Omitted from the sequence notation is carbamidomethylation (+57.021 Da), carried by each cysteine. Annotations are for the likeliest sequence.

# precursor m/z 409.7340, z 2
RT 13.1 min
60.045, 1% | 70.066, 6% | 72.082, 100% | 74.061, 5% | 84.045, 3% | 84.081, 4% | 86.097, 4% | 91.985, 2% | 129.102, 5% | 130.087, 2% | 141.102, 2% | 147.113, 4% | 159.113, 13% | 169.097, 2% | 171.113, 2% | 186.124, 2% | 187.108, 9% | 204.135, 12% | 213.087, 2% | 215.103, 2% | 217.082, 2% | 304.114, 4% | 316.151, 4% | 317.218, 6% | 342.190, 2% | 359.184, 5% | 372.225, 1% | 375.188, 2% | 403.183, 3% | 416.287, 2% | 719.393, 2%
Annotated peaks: 147.113 (y1+ +K); 204.135 (y2+ +G); 317.218 (y3+ +I); 416.287 (y4+ +V); 719.393 (y7+ +STD); 187.108 (b2+ +VS); 403.183 (b4+ +TD); 129.102 (y1-H2O+); 130.087 (y1-NH3+); 186.124 (y2-H2O+); 169.097 (b2-H2O+); 159.113 (a2+); 375.188 (a4+); 171.113 (int(IG)); 215.103 (int(DV)); 217.082 (int(TD)); 304.114 (int(STD)); 316.151 (int(TDV)); 60.045 (imm S); 72.082 (imm V); 74.061 (imm T); 84.081 (imm K-NH3); 86.097 (imm L/I)
Potential peptides:
#1 VSTDVIGK (almost certain)
PTMs: none | Formula: C35H63N9O13 | Calculated monoisotopic mass: 817.4545 Da | Precursor mass error: -1.3 ppm | Intensity explained: 89% | Bonds covered: 6 of 7 | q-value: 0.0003 | Protein: Ketol-acid reductoisomerase (NADP(+)) (ilvC, A0ABR9Z3U1) | Residues: 440-447 | Protein's organism: Vibrio anguillarum | Neutral mass: 817.453 Da | Residues whose order the peaks leave open: T3-D4

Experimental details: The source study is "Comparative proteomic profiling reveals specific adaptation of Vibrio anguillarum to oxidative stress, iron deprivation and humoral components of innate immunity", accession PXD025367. Species: Vibrio anguillarum. Proteins were cut into peptides with trypsin. How were the spectra acquired? On Q Exactive, using HCD.